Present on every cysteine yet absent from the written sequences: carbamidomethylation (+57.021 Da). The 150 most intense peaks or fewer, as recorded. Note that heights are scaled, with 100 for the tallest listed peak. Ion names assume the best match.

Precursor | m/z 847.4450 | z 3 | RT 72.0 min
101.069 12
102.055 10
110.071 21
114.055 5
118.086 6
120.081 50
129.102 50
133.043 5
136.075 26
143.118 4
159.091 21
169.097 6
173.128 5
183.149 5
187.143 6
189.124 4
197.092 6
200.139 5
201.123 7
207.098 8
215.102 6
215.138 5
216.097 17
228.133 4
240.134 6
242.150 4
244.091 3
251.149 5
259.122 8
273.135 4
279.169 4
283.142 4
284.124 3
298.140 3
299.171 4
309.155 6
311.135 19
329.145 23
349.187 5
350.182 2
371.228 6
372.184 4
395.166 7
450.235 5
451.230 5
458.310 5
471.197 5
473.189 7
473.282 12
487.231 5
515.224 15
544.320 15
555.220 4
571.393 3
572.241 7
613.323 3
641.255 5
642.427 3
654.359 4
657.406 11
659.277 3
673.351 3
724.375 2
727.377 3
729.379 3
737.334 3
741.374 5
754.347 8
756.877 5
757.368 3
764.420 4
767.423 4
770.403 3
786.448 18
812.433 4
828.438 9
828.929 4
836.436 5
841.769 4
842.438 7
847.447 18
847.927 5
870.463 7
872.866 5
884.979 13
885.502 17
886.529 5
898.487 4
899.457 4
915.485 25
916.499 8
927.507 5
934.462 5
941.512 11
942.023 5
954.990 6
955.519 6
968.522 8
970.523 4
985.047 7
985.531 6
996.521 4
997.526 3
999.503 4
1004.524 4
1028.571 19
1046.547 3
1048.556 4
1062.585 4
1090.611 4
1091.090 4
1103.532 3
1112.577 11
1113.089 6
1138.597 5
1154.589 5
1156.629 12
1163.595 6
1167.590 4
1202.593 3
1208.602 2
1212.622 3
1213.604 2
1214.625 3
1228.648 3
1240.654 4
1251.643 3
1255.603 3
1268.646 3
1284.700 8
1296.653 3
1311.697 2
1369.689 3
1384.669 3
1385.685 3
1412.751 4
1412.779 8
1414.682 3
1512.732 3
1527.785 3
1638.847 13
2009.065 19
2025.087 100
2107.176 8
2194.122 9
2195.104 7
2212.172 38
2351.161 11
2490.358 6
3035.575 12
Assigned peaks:
102.06 Imm-E
114.06 b1
118.09 y1
159.09 Imm-W
189.12 y2
197.09 b2-H2O
215.10 b2
299.17 y3-H2O
311.14 b3-H2O
329.15 b3
371.23 GSLL internal
473.28 y4
487.23 a4
515.22 b4
544.32 y5
555.22 b5-NH3
572.24 b5
657.41 y6
659.28 b6
754.35 b7-H2O
756.88 b13++
764.42 y13++
786.45 y7
828.44 y14++
841.77 parent-NH3+++
884.98 y15++
915.49 y8
941.51 y16++
985.05 y17++
1028.57 y9
1112.58 b19++
1113.09 b19++ iso1
1154.59 y20-H2O++
1156.63 y10
1163.60 y20++
1167.59 b20-H2O++
1284.70 y11
1384.67 b12
1412.78 y12
1512.73 b13
1638.85 y14-NH3
2009.07 y18-NH3
2212.17 y19
Sequences that fit:
  [Acetyl]-ATNWGSLLQDKQQLEELARQAV	99%
Modifications: acetylation on the N-terminus | Molecular formula: C110H178N32O37 | Precursor mass error: +4.0 ppm | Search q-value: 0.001 | Protein match: Glutathione synthetase (GSS, P48637) | Species: Homo sapiens | Precursor neutral mass: 2539.313 Da

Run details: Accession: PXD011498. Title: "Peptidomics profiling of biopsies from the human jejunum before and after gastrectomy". organism=Homo sapiens. Sample conditions: material: jejunum biopsy tissue; extract: peptides, guanidine HCl homogenate, acetonitrile precipitation, HLB solid phase extraction, reduced and alkylated. Sample preparation did not include digestion with a protease. The measurements were made on Q Exactive.